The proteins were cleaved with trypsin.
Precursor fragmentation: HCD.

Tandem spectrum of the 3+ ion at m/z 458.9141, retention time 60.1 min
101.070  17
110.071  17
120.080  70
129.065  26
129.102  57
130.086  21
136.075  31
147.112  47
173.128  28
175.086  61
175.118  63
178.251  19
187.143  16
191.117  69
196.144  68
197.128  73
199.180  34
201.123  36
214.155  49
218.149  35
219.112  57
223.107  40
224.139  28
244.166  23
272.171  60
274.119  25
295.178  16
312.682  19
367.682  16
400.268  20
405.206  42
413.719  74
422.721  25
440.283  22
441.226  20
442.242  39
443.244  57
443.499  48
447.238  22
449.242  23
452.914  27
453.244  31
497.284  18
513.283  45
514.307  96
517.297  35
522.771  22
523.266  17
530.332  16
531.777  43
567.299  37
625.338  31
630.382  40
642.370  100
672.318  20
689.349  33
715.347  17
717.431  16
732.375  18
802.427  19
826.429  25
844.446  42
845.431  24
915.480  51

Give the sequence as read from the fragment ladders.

The 3+ precursor ion, m/z 458.9141, has neutral mass 1373.720 Da.

Start at 19.018 (water plus a proton) and follow the y series from the C-terminus:
y1 175.118: +156.100 = R
y2 272.171: +97.053 = P
y3 400.268: +128.097 = K
y4 514.307: +114.039 = N
y5 642.370: +128.063 = Q
y ion 844.446: +202.076 = a mass that would fit A + M, or C + V, or D + S, or T + T
y ion 915.480: +71.034 = A
Final y -> MH+: 459.25 = a stretch of undetermined residues

Reading, N- to C-terminus: [459.25 Da]A[202.076 Da]QNKPR (unresolved stretches are given as masses).

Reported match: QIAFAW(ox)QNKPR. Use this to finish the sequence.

Gap 459.25 -> QIAF (459.248)
Gap 202.076 -> W(ox) (202.074)
Calculated mass 1373.720 Da; observed 1373.720 Da.

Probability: 0.90
Peaks accounted for:
a1+: 101.070
Imm-F: 120.080
y1+: 175.118
int(AF-CO): 191.117
a2+: 214.155
int(AF): 219.112
b2-H2O+: 224.139
y2+: 272.171
int(AW(ox)): 274.119
b3-H2O+: 295.178
y3+: 400.268
y6++: 422.721
b4-H2O+: 442.242
precursor-H2O+++: 452.914
precursor-NH3+++: 453.244
y4-NH3+: 497.284
b5-H2O+: 513.283
y4+: 514.307
y8-NH3++: 523.266
y8++: 531.777
y9++: 567.299
y5-NH3+: 625.338
y5+: 642.370
b6-H2O+: 715.347
y6+: 844.446
y7+: 915.480